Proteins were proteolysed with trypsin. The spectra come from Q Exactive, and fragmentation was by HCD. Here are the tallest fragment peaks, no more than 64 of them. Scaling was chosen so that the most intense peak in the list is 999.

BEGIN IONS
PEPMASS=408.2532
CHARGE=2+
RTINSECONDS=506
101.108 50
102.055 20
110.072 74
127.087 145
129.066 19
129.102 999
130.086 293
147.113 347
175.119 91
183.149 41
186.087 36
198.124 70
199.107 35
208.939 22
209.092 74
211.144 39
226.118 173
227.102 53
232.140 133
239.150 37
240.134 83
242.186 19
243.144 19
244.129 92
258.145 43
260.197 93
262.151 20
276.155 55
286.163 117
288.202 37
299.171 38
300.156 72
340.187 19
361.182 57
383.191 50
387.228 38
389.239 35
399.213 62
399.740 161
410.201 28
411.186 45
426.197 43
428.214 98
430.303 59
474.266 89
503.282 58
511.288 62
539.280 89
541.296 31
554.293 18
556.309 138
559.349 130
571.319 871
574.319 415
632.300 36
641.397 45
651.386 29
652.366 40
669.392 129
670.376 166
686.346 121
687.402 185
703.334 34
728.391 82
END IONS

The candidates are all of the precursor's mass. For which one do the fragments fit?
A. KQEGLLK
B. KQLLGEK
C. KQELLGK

A: KQEGLLK.

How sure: 0.99
Peak annotations:
* 129.102 = y1-H2O
* 147.113 = y1
* 130.086 = y1-NH3
* 687.402 = y6
* 670.376 = y6-NH3
* 399.740 = parent-NH3++
* 556.309 = b5
* 559.349 = y5
* 669.392 = b6
* 428.214 = internal-QEGL
* 260.197 = y2
* 539.280 = b5-NH3
* 240.134 = b2-NH3
* 300.156 = internal-EGL
* 430.303 = y4
* 101.108 = a1
* 641.397 = a6
* 426.197 = b4-NH3
* 652.366 = b6-NH3
* 239.150 = b2-H2O
* 651.386 = b6-H2O
* 102.055 = imm(E)
* 242.186 = y2-H2O
Likely also present: KDPLEGR [z=2] - y1 175.119, y2 232.140, b2 244.129, y3 361.182, y4 474.266, y5 571.319, y6 686.346